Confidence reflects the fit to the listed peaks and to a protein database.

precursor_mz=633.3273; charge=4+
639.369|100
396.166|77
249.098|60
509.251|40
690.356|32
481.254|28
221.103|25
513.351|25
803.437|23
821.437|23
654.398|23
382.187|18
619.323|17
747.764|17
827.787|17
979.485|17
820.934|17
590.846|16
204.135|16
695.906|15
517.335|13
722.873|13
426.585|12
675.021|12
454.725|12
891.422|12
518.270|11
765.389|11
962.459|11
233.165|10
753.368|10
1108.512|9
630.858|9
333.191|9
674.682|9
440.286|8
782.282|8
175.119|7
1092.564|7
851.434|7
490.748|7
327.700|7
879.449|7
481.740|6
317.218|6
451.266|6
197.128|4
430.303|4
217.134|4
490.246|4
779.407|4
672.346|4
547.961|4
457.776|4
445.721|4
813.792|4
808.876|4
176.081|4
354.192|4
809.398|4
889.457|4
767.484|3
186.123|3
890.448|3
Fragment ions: 396.166 b3 | 249.098 b2 | 509.251 b4 | 481.254 a4 | 221.103 a2 | 821.437 y15^2+ 13C | 654.398 y6 | 382.187 internal-PFH | 820.934 y15^2+ | 204.135 y2 | 517.335 y5 | 722.873 y13^2+ | 675.021 y18^3+ 13C | 753.368 b6 | 674.682 y18^3+ | 327.700 y6^2+ | 317.218 y3 | 451.266 internal-LHSL | 430.303 y4 | 672.346 y12^2+ | 457.776 y8^2+ | 445.721 b7^2+ | 808.876 b14^2+ | 889.457 y16^2+ | 767.484 y7 | 186.123 y2-H2O
Potential peptides: {"[Gln->pyro-Glu]-QHFIPFHPVTAENDFLHSLLGK": "confident"}
Mods: cyclisation to pyroglutamate on the N-terminus
Mass error: -0.2 ppm
Matched intensity: 47%
Bond coverage: 14 of 21
Protein match: Dedicator of cytokinesis protein 2 (DOCK2, Q92608)
Location: 345-366
Protein's organism: Homo sapiens
Neutral mass: 2529.280 Da
Residues the ladder does not order: Q1-H2, P5-F6, P8-V9, A11-D14, G21-K22

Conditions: The sample is from Homo sapiens. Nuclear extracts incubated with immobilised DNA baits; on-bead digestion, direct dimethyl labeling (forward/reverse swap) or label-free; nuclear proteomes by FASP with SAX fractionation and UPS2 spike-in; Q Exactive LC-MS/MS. Sample details: material: peripheral blood mononuclear cell nuclear extract; treatment: none (nuclear proteome); extract: nuclear extract, FASP digest; method: label-free, SAX fractionation; fraction: SAX pH 4. Protein digestion was performed with trypsin. Which fragmentation method? HCD.